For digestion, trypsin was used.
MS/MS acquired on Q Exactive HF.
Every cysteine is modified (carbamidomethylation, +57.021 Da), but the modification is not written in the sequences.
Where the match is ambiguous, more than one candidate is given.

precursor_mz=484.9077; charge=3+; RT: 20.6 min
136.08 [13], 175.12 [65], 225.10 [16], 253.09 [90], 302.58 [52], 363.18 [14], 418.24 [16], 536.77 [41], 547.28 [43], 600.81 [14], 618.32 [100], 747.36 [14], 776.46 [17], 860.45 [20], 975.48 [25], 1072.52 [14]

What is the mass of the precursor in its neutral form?
Evaluating 3 × (m/z − 1.00728) gives 1451.701 Da.

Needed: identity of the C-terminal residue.
Arginine (R).

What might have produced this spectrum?
* DHKPDLEAEKDR (secure, 99%)

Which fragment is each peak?
  618.32 y5
  253.09 b2
  175.12 y1
  547.28 y4
  536.77 y9++
  975.48 y8
  860.45 y7
  418.24 y3
  225.10 a2
  747.36 y6
  1072.52 y9
  363.18 b3-H2O
  600.81 y10++